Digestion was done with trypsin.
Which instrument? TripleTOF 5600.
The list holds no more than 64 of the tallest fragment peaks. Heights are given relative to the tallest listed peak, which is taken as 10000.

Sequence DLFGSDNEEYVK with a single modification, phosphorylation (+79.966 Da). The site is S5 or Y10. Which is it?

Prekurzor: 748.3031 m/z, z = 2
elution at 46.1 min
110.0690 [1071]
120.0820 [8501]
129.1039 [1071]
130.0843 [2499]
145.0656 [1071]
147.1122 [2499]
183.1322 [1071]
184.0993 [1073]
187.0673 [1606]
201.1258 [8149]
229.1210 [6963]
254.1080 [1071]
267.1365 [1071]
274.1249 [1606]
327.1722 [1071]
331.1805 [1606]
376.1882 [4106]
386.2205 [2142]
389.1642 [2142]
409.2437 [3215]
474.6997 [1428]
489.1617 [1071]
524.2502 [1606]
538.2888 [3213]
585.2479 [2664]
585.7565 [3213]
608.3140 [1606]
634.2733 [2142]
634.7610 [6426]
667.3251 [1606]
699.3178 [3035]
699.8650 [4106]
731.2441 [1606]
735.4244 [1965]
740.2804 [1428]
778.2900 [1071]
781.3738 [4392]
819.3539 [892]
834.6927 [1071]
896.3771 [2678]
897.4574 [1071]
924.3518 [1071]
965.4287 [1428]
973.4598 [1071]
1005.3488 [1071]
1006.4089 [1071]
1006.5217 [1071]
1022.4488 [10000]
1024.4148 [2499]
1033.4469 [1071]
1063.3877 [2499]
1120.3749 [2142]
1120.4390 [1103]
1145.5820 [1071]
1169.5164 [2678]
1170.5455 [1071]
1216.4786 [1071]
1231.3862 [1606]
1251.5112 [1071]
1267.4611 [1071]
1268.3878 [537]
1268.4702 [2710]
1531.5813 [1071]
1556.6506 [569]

With the modification on S5 there is a fit to y3 at 409.2437, y4 at 538.2888 and y6 at 781.3738; with it on Y10 there is not. The site turns out to be S5: DLFGS[Phospho]DNEEYVK.

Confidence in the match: very high
Peak identities:
* 120.0820 = immonium F
* 129.1039 = y1-18
* 130.0843 = y1-17
* 147.1122 = y1
* 201.1258 = a2
* 229.1210 = b2
* 376.1882 = b3
* 409.2437 = y3
* 538.2888 = y4
* 585.2479 = y10-98^2
* 667.3251 = y5
* 699.3178 = parent-98^2
* 781.3738 = y6
* 965.4287 = y8-98
* 1022.4488 = y9-98
* 1063.3877 = y8
* 1120.4390 = y9
* 1169.5164 = y10-98
* 1251.5112 = b11-98